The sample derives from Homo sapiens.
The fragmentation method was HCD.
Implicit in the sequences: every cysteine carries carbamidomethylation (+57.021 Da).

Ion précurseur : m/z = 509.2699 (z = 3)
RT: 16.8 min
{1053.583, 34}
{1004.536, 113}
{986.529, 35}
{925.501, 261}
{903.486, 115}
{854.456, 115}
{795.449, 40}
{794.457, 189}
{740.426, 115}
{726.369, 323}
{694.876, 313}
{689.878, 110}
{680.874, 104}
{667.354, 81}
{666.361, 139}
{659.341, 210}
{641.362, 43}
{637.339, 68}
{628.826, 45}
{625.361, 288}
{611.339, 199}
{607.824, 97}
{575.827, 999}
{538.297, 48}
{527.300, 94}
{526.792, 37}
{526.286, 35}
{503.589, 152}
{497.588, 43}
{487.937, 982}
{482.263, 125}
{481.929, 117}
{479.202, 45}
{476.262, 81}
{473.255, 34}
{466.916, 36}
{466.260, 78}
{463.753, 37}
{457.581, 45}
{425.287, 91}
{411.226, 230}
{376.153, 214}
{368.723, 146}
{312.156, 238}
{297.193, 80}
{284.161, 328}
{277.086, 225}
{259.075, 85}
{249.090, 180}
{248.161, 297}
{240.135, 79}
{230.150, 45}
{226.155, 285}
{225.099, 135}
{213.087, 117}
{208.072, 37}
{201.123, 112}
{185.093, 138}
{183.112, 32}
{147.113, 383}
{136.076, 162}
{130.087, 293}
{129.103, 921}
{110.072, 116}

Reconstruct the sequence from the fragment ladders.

Taking the precursor at m/z 509.2699 with its charge of 3+, we get a neutral mass of 1524.788 Da.

For the y series, read from the C-terminus and start from water plus a proton (19.018):
y1 147.113: +128.095 = K
y2 248.161: +101.048 = T
y3 411.226: +163.065 = Y
y5 611.339: +200.113 = a mass that would fit L/I + S, or T + V
y6 726.369: +115.030 = D
y7 854.456: +128.087 = K
y8 925.501: +71.045 = A
y9 1053.583: +128.082 = K
End of the y ladder to MH+: 472.21 = a gap, not read here

b ions: N-terminus first, starting mass one proton (1.007):
b2 277.086: +276.079 = a mass that would fit E + M(+15.99)
b3 376.153: +99.067 = V

Given the precursor mass, the b ion at 376.153 and the y ion at 1053.583 break bonds that are 97.07 apart: P

Sequence with mass gaps: {276.079}VPKAKD{200.113}YTK.

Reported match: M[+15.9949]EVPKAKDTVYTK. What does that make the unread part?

276.079 Da is M[+15.9949]E, whose residues add up to 276.078.
200.113 Da is TV, whose residues add up to 200.116.
The peptide's calculated mass is 1524.786 Da.

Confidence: 99%
What each peak is:
147.113 → y(1)
248.161 → y(2)
411.226 → y(3)
611.339 → y(5)
726.369 → y(6)
854.456 → y(7)
925.501 → y(8)
1053.583 → y(9)
527.300 → y(9)(2+)
575.827 → y(10)(2+)
625.361 → y(11)(2+)
689.878 → y(12)(2+)
277.086 → b(2)
376.153 → b(3)
129.103 → y(1)-18
130.087 → y(1)-17
230.150 → y(2)-18
680.874 → y(12)-18(2+)
213.087 → b(2)-64
259.075 → b(2)-18
312.156 → b(3)-64
249.090 → a(2)
487.937 → p-64(3+)
503.589 → p-17(3+)
183.112 → int. TV-18
201.123 → int. TV
226.155 → int. PK
297.193 → int. PKA
425.287 → int. PKAK
641.362 → int. PKAKDT
136.076 → imm. Y